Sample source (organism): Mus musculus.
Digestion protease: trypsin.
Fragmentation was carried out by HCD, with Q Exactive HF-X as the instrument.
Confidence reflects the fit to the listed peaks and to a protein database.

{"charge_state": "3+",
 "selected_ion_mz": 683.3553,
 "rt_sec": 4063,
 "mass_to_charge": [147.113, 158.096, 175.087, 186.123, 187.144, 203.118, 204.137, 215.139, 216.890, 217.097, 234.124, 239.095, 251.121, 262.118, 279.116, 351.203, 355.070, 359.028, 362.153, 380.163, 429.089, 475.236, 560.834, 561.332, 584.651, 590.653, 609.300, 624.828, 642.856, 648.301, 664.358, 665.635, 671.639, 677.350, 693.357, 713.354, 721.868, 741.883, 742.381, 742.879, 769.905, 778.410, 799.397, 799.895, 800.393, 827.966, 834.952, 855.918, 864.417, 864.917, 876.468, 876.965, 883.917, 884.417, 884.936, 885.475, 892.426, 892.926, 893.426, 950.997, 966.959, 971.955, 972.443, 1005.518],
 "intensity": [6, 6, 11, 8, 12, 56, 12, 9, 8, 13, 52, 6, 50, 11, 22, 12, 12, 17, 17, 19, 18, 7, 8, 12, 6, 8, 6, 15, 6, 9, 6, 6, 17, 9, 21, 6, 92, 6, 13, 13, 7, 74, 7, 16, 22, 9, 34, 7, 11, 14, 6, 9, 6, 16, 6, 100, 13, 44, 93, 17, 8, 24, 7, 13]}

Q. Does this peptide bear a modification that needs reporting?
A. No, nothing to report.

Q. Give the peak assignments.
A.
- y5, 609.30
- y8 +PIW, 1005.52
- y10^2 +SR, 624.83
- y11^2 +H, 693.36
- y12^2 +G, 721.87
- y13^2 +L, 778.41
- y14^2 +L, 834.95
- y15^2 +T, 885.48
- y15^3, 590.65
- y16^2 +M, 951.00
- b2 +FM, 279.12
- b3 +T, 380.16
- y12-NH3^2, 713.35
- y15-H2O^2, 876.47
- y15-NH3^2, 876.97
- b3-H2O, 362.15
- b4-H2O, 475.24
- a2, 251.12
- precursor-H2O^3, 677.35
- TL-CO internal, 187.14
- TL internal, 215.14

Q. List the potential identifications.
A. FMTLLGHSRPIWYVGRD
Probability correct: 99%